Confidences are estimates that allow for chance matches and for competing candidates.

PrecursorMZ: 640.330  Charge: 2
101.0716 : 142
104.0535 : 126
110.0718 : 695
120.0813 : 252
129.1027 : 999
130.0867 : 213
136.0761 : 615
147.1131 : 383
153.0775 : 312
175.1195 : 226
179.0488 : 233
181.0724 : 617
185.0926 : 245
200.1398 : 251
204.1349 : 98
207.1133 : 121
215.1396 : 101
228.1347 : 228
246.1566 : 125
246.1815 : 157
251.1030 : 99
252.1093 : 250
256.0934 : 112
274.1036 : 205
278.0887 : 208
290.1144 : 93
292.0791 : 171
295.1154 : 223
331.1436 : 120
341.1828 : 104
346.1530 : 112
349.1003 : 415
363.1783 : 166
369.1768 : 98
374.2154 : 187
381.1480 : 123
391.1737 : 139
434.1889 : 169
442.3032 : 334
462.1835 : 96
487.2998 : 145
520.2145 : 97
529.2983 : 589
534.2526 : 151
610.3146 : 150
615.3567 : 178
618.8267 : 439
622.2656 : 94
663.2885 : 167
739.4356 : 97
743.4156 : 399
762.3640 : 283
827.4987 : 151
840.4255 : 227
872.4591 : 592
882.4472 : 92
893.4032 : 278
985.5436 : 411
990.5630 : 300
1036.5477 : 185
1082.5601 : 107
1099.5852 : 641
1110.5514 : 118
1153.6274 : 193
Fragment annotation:
175.1195 y1 +R
246.1566 y2 +A
374.2154 y3 +Q
487.2998 y4 +I
615.3567 y5 +Q
743.4156 y6 +Q
872.4591 y7 +E
985.5436 y8 +L
1099.5852 y9 +N
181.0724 b1 +(carb)-H
295.1154 b2 +N
1082.5601 y9-NH3
278.0887 b2-NH3
391.1737 b3-NH3
520.2145 b4-NH3
153.0775 a1
101.0716 Q immonium
110.0718 H immonium
Peptide: (carb)-HNLEQQIQAR [highly likely]
Modified residues: carbamylation on the N-terminus | Elemental formula: C52H86N20O18 | Theoretical neutral mass: 1278.6429 Da | Intensity explained: 35% | From protein: Spectrin alpha chain, non-erythrocytic 1-like (LOC116308157, A0A6P8J9G7) | Protein positions: 2246-2255 | Stretches of unproven order: none

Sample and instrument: Taxon: Actinia fragacea. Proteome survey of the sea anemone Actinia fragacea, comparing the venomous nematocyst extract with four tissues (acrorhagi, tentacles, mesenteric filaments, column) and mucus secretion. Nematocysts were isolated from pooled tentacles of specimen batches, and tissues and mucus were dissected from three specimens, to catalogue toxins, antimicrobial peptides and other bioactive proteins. Conditions of this sample: extract: SDT buffer protein extract, trypsin digest. Protein cleavage by trypsin. Instrument used: Q Exactive HF. Fragmentation used: HCD.